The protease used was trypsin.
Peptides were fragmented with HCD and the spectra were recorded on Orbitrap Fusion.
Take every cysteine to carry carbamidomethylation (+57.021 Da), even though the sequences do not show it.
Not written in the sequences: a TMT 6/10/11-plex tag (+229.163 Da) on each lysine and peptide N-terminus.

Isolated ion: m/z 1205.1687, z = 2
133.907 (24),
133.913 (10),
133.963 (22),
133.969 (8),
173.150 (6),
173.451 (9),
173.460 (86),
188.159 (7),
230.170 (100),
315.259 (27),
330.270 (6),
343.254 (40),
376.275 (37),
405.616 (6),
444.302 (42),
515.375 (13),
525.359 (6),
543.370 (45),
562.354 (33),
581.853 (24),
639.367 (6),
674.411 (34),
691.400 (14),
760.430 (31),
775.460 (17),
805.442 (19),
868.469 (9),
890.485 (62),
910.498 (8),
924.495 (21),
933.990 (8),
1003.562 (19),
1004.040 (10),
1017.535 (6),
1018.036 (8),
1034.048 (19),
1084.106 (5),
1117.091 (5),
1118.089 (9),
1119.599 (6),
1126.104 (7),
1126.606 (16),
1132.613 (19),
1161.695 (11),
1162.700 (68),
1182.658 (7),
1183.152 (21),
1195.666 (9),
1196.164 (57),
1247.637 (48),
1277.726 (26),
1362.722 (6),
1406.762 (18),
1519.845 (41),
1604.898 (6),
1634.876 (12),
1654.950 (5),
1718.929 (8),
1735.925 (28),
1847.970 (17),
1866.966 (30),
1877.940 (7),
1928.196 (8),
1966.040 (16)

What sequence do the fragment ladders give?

Precursor record: m/z 1205.1687 | charge 2+ | neutral mass 2408.323 Da.

y ions in order from the C-terminus, measured from water plus a proton (19.018):
y1 376.275: +357.257 = K(+229.16)
y2 562.354: +186.079 = W
y3 691.400: +129.046 = E
y4 805.442: +114.042 = N
y5 1162.700: +357.258 = K(+229.16)
y6 1277.726: +115.026 = D
y7 1406.762: +129.036 = E
y8 1519.845: +113.083 = L/I
y9 1634.876: +115.031 = D
y10 1735.925: +101.049 = T
y11 1866.966: +131.041 = M
y12 1966.040: +99.074 = V
From the last y ion to the intact peptide (MH+): 443.29 = a gap consistent with L/I + T, after taking off the terminal +229.16

Reading the b ions from the N-terminus, with a proton (1.007) as the start:
b1 343.254: +342.247 = L/I with the terminal +229.16
b2 444.302: +101.048 = T
b3 543.370: +99.068 = V
b4 674.411: +131.041 = M
b5 775.460: +101.049 = T
b6 890.485: +115.025 = D
b7 1003.562: +113.077 = L/I
b8 1132.613: +129.051 = E
b9 1247.637: +115.024 = D
b10 1604.898: +357.261 = K(+229.16)
b11 1718.929: +114.031 = N
b12 1847.970: +129.041 = E
Subtract the last b ion from the whole peptide (MH+, less water): 543.35 = a gap consistent with K(+229.16) + W

For the matched peptide, LTVMTDLEDKNEWK, the calculated mass is 2408.323 Da. The masses do not tell L from I, so that choice is not read from the ladders.

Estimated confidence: 99%
Fragment assignments: 376.275 -> y1+ +K, 562.354 -> y2+ +W, 691.400 -> y3+ +E, 805.442 -> y4+ +N, 1162.700 -> y5+ +K, 1277.726 -> y6+ +D, 1406.762 -> y7+ +E, 1519.845 -> y8+ +L, 760.430 -> y8++, 1634.876 -> y9+ +D, 1735.925 -> y10+ +T, 868.469 -> y10++, 1866.966 -> y11+ +M, 933.990 -> y11++, 1966.040 -> y12+ +V, 1034.048 -> y13++ +T, 343.254 -> b1+ +L, 444.302 -> b2+ +T, 543.370 -> b3+ +V, 674.411 -> b4+ +M, 775.460 -> b5+ +T, 890.485 -> b6+ +D, 1003.562 -> b7+ +L, 1132.613 -> b8+ +E, 1247.637 -> b9+ +D, 1604.898 -> b10+ +K, 1718.929 -> b11+ +N, 1847.970 -> b12+ +E, 924.495 -> b12++, 1017.535 -> b13++ +W, 525.359 -> b3-H2O+, 315.259 -> a1+, 515.375 -> a3+, 1196.164 -> p-H2O++, 230.170 -> tag ion, 1018.036 -> b13++ isotope